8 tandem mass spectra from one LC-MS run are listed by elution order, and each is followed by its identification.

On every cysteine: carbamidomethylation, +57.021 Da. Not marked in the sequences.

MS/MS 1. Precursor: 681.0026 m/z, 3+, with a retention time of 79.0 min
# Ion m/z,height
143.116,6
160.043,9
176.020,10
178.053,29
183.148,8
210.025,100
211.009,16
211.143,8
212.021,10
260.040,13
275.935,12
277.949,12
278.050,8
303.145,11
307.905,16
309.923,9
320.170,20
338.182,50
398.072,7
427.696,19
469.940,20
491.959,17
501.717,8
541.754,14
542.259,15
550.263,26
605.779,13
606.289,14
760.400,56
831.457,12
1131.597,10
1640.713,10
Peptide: YRPHQN(+0.98)GIDQAPLPDYR, probable
Error: +2.3 ppm
Cleavages seen: 8 of 16
Neutral mass: 2039.986 Da
Order not fixed by the main ion series: Y1-R2, H4-G7, I8-D9, P12-L13, P14-D15, Y16-R17
Assignments: b2-NH3 (303.145); b2 (320.170); y2 (338.182); b7^2 (427.696); b9^2 (541.754); y14^3 (542.259); y4 (550.263); b10^2 (605.779); y6 (760.400)

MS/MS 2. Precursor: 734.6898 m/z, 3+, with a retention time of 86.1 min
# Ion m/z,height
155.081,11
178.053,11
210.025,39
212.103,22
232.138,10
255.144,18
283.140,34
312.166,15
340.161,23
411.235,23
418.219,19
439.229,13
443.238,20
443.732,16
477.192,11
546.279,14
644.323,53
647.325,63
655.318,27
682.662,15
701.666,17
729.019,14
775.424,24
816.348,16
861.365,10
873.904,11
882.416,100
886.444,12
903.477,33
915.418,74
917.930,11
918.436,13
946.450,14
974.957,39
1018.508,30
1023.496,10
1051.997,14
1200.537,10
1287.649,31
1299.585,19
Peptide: VGPGGAPIEDPTADQKTQWGR with a sodium ion in place of a proton (+21.982 Da); the site is not settled, probable
Neutral mass: 2201.048 Da
Assignments: GP internal (155.081); GPG internal (212.103); y2 (232.138); PGGA internal (283.140); a6 (411.235); y3 (418.219); b6 (439.229); y7-H2O^2 (443.238); y7-NH3^2 (443.732); PIE(+21.98)D internal (477.192); y4 (546.279); y11^2 (644.323); y5 (647.325); y19^3 (682.662); y20^3 (701.666); prec-NH3^3 (729.019); y6 (775.424); y15-NH3^2 (873.904); y15^2 (882.416); y7-NH3 (886.444); y7 (903.477); b10 (915.418); y16^2 (917.930); y16^2+i (918.436); y17^2 (946.450); y18^2 (974.957); y8 (1018.508); y19^2 (1023.496); y20^2 (1051.997); y11 (1287.649); b14 (1299.585)

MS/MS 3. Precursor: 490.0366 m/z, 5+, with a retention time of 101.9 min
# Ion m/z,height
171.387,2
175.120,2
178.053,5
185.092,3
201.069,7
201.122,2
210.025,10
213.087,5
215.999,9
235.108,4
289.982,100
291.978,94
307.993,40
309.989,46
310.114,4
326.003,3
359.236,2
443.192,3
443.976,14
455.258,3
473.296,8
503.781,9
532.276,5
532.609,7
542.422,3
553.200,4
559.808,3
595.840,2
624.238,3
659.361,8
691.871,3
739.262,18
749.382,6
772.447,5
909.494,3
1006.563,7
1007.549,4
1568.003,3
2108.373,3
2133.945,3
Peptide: N(+0.98)GHNEADLPDFTQPHLYHAIR, probable
Error: +0.2 ppm
Cleavages seen: 13 of 20
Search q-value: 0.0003
Neutral mass: 2445.147 Da
Order not fixed by the main ion series: N1-H3, N4-E5, F11-Q13, Y17-H18, A19-I20
Assignments: y1 (175.120); b3 (310.114); y3 (359.236); y7^2 (455.258); y8^2 (503.781); y13^3 (532.276); y13^3+i (532.609); b5 (553.200); b6 (624.238); y5 (659.361); y11^2 (691.871); b7 (739.262); y12^2 (749.382); y6 (772.447); y7 (909.494); y8 (1006.563)

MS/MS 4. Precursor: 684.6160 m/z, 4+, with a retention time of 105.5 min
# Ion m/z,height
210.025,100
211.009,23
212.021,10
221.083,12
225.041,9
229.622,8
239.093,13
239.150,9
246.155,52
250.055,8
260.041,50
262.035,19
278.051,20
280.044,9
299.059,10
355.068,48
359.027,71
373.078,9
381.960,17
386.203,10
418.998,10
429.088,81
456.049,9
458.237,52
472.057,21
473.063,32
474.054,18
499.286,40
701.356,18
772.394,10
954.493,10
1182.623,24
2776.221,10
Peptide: DKAAIPTQEVLMQKPELAAGSVPN(+0.98)AR, probable
Error: +0.9 ppm
Cleavages seen: 8 of 25
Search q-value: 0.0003
Neutral mass: 2734.435 Da
Order not fixed by the main ion series: D1-A4, P6-E9, V10-K14, P15-A18, G20-V22, P23-N24, A25-R26
Assignments: y4^2 (229.622); y2 (246.155); b4 (386.203); y4 (458.237); b5 (499.286); y7 (701.356); y8 (772.394); b9 (954.493); y12 (1182.623)

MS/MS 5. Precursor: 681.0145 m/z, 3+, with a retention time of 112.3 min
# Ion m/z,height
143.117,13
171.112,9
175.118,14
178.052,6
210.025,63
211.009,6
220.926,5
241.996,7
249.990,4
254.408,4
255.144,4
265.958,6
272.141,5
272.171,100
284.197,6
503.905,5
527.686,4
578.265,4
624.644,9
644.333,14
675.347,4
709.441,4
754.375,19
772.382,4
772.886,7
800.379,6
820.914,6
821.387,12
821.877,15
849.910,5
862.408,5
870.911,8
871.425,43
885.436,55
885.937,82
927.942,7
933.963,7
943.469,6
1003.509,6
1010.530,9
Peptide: AVIVAYDRQPFFNPEPR and a sodium ion in place of a proton (+21.982 Da), position not fixed by the fragments, probable
Neutral mass: 2040.022 Da
Assignments: a2 (143.117); b2 (171.112); y1 (175.118); y2-NH3 (255.144); y2 (272.171); b3 (284.197); y10^2 (644.333); b7 (754.375); b13^2 (772.382); b13^2+i (772.886); b14^2 (820.914); y14-NH3^2 (870.911); b15^2 (885.436); b15^2+i (885.937); b16^2 (933.963); y8 (1003.509)

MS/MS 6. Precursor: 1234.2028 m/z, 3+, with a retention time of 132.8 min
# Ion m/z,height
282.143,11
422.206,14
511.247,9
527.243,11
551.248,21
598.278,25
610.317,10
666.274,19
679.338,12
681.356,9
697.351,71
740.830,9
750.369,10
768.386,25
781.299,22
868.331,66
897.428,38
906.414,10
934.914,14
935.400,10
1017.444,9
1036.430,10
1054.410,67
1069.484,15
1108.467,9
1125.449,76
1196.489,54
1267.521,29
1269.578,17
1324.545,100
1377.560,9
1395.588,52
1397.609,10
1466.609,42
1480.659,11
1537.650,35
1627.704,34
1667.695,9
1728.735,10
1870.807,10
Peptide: SPPSSAAVAEGDAEGTAETTGFEAAAGAAAWSDDEGSMK as its M+1 isotope, confident
Cleavages seen: 23 of 38
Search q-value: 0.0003
Neutral mass: 3699.587 Da (M+1 peak)
Order not fixed by the main ion series: S1-P3, S4-A6, G11-D12, A13-E18, G21-E23, G36-K39
Assignments: b3 (282.143); y4 (422.206); PPSSAA internal (511.247); b6 (527.243); y5 (551.248); b7 (598.278); y6 (666.274); b8-H2O (679.338); b8 (697.351); b9-H2O (750.369); b9 (768.386); y7 (781.299); y8 (868.331); b10 (897.428); y9 (1054.410); b12 (1069.484); y10 (1125.449); y11 (1196.489); y12 (1267.521); y13 (1324.545); y14-H2O (1377.560); y14 (1395.588); y15 (1466.609); b17-H2O (1480.659); y16 (1537.650); b18 (1627.704); b19 (1728.735); y19 (1870.807)

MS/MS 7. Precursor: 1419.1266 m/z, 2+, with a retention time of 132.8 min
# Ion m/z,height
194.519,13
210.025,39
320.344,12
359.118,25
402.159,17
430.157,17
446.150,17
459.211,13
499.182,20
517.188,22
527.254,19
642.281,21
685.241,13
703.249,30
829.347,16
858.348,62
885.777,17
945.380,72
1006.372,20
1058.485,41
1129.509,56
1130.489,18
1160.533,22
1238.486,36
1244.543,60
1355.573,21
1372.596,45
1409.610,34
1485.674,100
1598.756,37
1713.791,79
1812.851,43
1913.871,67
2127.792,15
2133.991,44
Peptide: ASDGADADGYTVDILQDALSSEDNEKH as its M+1 isotope, confident
Cleavages seen: 16 of 26
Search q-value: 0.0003
Protein's organism: Trypanosoma cruzi
Neutral mass: 2836.239 Da (M+1 peak)
Order not fixed by the main ion series: A1-A5, A7-D8, G9-Y10, S21-E22, N24-H27
Assignments: EDN internal (359.118); b5 (402.159); SEDN internal (446.150); b6-H2O (499.182); b6 (517.188); y4 (527.254); y5 (642.281); b8-H2O (685.241); b8 (703.249); y7 (858.348); y8 (945.380); b11-H2O (1006.372); y9 (1058.485); y10 (1129.509); y21^2 (1160.533); b13 (1238.486); y11 (1244.543); y12-NH3 (1355.573); y12 (1372.596); prec-H2O^2 (1409.610); y13 (1485.674); y14 (1598.756); y15 (1713.791); y16 (1812.851); y17 (1913.871); y19 (2133.991)

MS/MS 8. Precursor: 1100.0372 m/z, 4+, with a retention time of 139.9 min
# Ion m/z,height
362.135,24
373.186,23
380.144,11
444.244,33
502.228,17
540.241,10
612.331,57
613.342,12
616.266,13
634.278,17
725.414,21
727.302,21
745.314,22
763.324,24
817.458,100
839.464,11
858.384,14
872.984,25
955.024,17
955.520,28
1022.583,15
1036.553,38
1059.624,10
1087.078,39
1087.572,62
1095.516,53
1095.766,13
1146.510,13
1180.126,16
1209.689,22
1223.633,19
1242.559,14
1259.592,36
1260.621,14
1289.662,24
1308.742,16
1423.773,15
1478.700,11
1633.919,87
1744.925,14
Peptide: SSSPFQEPNTAIYDTYM(+15.99)SWTYFQPIDVNIEKLPAPEAK as its M+3 isotope, probable
Cleavages seen: 16 of 37
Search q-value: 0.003
Neutral mass: 4396.120 Da (M+3 peak)
Order not fixed by the main ion series: S1-Q6, P8-A11, Y13-M17, F22-Q23, P24-I25, N28-K31, P33-A34, P35-K38
Assignments: YDT-H2O internal (362.135); PFQ internal (373.186); YDT internal (380.144); y4 (444.244); PFQE internal (502.228); TYFQ internal (540.241); y6 (612.331); b6-H2O (616.266); b6 (634.278); y7 (725.414); b7-H2O (745.314); b7 (763.324); y15^2 (817.458); y16-NH3^2 (872.984); y17^2 (955.024); y17^2+i (955.520); y18^2 (1036.553); y19^2 (1087.078); y19^2+i (1087.572); b11 (1146.510); y20^2 (1180.126); y11 (1209.689); y21^2 (1223.633); b12-NH3 (1242.559); b12 (1259.592); y12 (1308.742); y13 (1423.773); y15 (1633.919); y16-NH3 (1744.925)

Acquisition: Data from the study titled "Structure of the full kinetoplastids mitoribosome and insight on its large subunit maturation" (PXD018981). Organisms in this study: Leishmania tarentolae and Trypanosoma cruzi cruzi. Proteolysis was carried out with trypsin. MS/MS acquired on Q Exactive.